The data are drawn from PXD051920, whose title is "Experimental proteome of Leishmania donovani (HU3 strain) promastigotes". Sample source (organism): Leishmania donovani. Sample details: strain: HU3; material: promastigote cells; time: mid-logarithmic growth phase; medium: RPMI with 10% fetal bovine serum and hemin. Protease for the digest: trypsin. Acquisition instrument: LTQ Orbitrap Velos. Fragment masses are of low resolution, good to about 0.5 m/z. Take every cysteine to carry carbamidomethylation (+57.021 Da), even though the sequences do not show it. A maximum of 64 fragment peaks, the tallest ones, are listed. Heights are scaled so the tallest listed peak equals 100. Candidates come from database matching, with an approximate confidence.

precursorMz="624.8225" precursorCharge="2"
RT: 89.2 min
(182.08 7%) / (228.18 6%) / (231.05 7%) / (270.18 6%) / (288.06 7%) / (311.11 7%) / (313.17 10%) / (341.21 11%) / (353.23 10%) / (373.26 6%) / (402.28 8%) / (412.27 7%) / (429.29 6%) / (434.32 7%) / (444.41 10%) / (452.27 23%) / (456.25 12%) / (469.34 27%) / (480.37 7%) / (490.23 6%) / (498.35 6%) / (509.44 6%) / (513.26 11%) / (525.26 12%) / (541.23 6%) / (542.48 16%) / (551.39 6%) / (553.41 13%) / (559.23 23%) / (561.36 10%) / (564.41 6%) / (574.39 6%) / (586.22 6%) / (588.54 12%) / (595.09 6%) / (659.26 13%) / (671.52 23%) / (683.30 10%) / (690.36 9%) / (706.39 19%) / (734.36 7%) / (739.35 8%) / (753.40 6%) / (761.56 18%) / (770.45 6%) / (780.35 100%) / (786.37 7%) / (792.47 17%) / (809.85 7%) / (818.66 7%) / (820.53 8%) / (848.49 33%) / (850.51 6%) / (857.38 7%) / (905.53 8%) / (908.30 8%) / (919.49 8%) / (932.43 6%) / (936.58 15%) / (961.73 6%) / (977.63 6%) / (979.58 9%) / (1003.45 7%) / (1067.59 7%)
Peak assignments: y1 +Y (182.08); y2 +M (313.17); y5 +EGS (586.22); y6 +P (683.30); y7 +P (780.35); y8 +Q (908.30); b3 +KLV (341.21); b4 +Q (469.34); b7 +PPE (792.47); b9 +GS (936.58); b10 +M (1067.59); b4-NH3 (452.27); b9-NH3 (919.49)
Top hit: KLVQPPEGSMY
Confidence: 0.99
Modifications: none
Calculated mass: 1247.6220 Da
Mass error: +6.8 ppm
Explained intensity: 34%
Bonds covered: 7 of 10
From protein: Ubiquitin-conjugating enzyme family protein (CGC20_16875, A0A3S5H6Q3)
Protein positions: 128-138
Protein's organism: Leishmania donovani
Measured neutral mass: 1247.630 Da
Order taken from the database: K1-V3, G8-S9